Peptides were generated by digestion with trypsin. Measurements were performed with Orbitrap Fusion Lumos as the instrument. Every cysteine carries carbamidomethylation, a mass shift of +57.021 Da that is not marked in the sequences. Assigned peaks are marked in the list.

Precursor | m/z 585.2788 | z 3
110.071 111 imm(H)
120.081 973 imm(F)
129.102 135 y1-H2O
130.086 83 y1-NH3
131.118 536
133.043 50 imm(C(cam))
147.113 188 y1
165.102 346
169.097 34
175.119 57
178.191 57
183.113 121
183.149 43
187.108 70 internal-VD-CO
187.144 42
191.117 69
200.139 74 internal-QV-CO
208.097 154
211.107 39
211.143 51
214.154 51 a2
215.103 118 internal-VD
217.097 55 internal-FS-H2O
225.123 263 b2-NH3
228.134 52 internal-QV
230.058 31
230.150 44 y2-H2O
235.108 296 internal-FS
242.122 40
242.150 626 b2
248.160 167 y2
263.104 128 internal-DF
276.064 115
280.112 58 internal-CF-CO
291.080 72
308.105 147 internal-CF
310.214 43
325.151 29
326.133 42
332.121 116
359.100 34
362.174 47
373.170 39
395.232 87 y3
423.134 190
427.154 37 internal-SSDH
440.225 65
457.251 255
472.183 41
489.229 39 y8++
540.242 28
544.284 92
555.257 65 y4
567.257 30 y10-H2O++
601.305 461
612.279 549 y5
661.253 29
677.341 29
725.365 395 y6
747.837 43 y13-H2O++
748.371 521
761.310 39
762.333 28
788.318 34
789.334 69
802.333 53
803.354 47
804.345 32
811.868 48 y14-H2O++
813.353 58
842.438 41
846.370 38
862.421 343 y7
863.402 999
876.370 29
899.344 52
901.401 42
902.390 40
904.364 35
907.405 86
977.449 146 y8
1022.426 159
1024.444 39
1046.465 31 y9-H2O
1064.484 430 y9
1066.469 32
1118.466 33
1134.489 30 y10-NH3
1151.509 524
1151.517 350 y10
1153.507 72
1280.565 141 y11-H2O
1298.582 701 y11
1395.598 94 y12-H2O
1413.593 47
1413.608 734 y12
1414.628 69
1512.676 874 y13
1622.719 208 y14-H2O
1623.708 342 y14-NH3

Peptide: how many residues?
15 amino acid residues.

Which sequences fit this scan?
  LQVDFSSDHLGCFTK (firm, 99%)

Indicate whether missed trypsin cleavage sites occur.
The peptide contains none.

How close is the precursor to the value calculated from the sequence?
From the calculated m/z, 585.2786, an error of +0.3 ppm follows.

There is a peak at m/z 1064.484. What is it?
What appears at m/z 1064.484 is y9, namely the last 9 residues (SDHLGCFTK), charge 1+.

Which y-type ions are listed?
y1, y2, y3, y4, y5, y6, y7, y8, y9, y10, y11, y12 and y13.